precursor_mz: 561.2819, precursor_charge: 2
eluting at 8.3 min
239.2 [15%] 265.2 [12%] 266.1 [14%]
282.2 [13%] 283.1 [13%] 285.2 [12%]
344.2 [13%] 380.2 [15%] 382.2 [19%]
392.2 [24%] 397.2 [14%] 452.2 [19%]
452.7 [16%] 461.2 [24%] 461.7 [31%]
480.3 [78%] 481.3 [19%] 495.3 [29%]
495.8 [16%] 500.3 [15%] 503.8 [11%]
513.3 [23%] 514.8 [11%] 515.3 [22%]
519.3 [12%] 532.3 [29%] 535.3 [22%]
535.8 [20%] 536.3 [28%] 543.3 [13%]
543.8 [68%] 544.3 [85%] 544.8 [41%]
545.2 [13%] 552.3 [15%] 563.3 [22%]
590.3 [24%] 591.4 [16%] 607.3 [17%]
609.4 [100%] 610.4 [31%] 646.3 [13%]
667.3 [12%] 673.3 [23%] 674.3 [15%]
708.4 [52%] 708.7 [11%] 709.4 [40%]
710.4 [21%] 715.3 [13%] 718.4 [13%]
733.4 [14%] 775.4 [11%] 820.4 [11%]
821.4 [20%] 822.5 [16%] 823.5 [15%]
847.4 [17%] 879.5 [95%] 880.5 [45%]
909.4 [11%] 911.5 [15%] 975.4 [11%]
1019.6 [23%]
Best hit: NQGNVEYVAK
ID confidence: secure, 99%
PTMs: none | Elemental formula: C48H76N14O17 | Calculated monoisotopic mass: 1120.5513 Da | Error: -1.8 ppm | Matched intensity: 36% | Cleavages seen: 6 of 9 | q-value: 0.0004 | Protein's organism: Saccharomyces cerevisiae | Residues whose order the peaks leave open: N1-Q2, Y7-A9
What each peak is:
y5: 609.4
y8: 879.5
y4: 480.3
y6: 708.4
y8 iso1: 880.5
y5 iso1: 610.4
b5-H2O: 495.3
b5: 513.3
y4 iso1: 481.3
y7: 822.5
parent-H2O^2+: 552.3
b4-NH3: 397.2
b3-NH3: 283.1
b3-H2O: 282.2
b9: 975.4

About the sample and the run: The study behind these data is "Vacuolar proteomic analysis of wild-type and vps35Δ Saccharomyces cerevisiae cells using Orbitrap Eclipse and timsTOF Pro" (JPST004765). organism=Saccharomyces cerevisiae. Experimental condition: strain: BY4741; material: isolated vacuoles; genotype: wild type; time: stationary phase. The proteins had been digested by trypsin. MS2 resolution: low (0.5 m/z tolerance).